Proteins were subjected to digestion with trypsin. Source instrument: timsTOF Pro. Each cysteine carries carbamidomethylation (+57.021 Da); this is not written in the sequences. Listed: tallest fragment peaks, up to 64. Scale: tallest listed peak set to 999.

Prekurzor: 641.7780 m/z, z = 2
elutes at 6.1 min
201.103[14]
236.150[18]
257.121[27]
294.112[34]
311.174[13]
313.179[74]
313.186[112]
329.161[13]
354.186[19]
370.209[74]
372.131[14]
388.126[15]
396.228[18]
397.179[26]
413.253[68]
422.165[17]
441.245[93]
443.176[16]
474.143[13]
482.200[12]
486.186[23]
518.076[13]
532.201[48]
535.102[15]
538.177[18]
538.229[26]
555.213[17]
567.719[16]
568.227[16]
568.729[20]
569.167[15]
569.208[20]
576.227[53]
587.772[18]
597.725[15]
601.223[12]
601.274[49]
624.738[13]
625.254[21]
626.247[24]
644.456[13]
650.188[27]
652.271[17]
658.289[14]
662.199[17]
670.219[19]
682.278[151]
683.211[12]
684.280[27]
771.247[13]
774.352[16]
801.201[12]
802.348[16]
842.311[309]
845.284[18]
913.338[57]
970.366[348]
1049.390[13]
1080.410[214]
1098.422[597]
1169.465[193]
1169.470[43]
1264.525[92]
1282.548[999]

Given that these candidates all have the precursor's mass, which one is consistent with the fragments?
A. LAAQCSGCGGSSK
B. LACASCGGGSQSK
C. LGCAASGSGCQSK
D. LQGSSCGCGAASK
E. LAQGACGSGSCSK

E: LAQGACGSGSCSK. Matched b and y ions: 3 for A, 2 for B, 1 for C, 1 for D and 14 for E.

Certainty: firm, 99%
Peak labels:
| m/z | ion |
|---|---|
| 313.19 | b3 |
| 370.21 | b4 |
| 441.25 | b5 |
| 538.23 | y5 |
| 576.23 | y12-H2O²⁺ |
| 601.27 | b6 |
| 625.25 | y6 |
| 658.29 | b7 |
| 682.28 | y7 |
| 774.35 | a9 |
| 802.35 | b9 |
| 842.31 | y8 |
| 913.34 | y9 |
| 970.37 | y10 |
| 1080.41 | y11-H2O |
| 1098.42 | y11 |
| 1169.47 | y12 |
| 1282.55 | precursor |